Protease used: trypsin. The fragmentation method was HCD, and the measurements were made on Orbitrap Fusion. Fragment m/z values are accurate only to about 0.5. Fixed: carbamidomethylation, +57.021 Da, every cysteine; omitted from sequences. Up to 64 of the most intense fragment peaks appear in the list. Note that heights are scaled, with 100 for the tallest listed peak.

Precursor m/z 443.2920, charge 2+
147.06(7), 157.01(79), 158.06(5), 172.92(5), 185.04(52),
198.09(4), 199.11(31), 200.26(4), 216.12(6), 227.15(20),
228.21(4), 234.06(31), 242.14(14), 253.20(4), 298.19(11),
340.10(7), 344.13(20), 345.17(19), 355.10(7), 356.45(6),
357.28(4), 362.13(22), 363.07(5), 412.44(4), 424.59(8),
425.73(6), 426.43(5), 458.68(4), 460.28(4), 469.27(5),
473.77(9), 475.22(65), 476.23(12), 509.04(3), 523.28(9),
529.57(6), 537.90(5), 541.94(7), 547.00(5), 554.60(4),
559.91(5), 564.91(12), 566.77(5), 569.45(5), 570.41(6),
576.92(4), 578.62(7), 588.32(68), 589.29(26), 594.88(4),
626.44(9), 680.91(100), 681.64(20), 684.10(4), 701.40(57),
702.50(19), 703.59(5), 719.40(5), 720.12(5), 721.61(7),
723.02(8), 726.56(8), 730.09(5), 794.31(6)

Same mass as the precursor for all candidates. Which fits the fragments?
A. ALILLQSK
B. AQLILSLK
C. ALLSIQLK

Choice A (ALILLQSK). Matching the b and y ions to the spectrum gives 8 for A, 6 for B and 6 for C.

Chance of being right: 0.99
Labelled peaks:
147.06  y1+
157.01  a2+
185.04  b2+
216.12  y2-H2O+
234.06  y2+
298.19  b3+
344.13  y3-H2O+
362.13  y3+
363.07  y3+ isotope
475.22  y4+
476.23  y4+ isotope
588.32  y5+
589.29  y5+ isotope
701.40  y6+
702.50  y6+ isotope